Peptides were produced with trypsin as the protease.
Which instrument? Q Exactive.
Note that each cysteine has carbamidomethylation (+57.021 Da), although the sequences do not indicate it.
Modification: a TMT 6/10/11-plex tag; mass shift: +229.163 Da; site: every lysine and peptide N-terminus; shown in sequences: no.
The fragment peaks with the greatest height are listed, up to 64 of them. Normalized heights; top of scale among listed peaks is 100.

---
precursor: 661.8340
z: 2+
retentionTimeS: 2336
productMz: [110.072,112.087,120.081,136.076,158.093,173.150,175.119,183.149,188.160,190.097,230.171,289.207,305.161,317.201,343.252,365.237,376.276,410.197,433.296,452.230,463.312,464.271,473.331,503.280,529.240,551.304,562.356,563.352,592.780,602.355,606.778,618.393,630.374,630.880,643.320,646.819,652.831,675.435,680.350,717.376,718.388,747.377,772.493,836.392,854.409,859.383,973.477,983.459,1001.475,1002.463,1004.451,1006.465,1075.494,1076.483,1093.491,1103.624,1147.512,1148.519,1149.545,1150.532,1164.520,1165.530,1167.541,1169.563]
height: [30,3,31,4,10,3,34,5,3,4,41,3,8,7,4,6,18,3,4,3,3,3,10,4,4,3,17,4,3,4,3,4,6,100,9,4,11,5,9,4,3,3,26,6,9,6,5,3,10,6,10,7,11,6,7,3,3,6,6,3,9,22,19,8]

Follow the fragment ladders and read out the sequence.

A precursor at m/z 661.8340 with charge 2+ means a neutral mass of 1321.653 Da.

y ladder from the C-terminus, baseline water + proton = 19.018:
y1 175.119: +156.101 = R
y? 643.320: +468.201 = a stretch of undetermined residues
y? 1006.465: +363.145 = a stretch of undetermined residues
What remains between the final y ion and the whole peptide (MH+)? 316.20 = S with the terminal +229.16

Stepping through the b ions from the N-terminus, beginning from a proton (1.007):
b1 317.201: +316.194 = S with the terminal +229.16
b2 464.271: +147.070 = F
b3 551.304: +87.033 = S
b4 680.350: +129.046 = E
b6 854.409: +174.059 = a gap consistent with S + S
b7 1001.475: +147.066 = F
Step from the last b ion to MH+ less water: 303.18 = a gap that may be F + R (this step gives no order)

Joining the ladders at b 1001.475 and y 175.119: 147.07 = F

That gives SFSE<174.059>FFR; these steps do not settle the rest.

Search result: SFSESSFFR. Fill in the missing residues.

174.059 = SS (calculated 174.064)
Total: 1321.651 Da calculated, 1321.653 Da from the precursor.

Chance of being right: 99%
Fragment ions:
175.119 → y(1)
643.320 → y(5)
1006.465 → y(8)
317.201 → b(1)
464.271 → b(2)
551.304 → b(3)
680.350 → b(4)
854.409 → b(6)
1001.475 → b(7)
158.093 → y(1)-NH3
305.161 → y(2)-NH3
452.230 → y(3)-NH3
836.392 → b(6)-H2O
983.459 → b(7)-H2O
289.207 → a(1)
973.477 → a(7)
652.831 → prec-H2O²⁺
112.087 → Imm-R-NH3
120.081 → Imm-F
230.171 → tag ion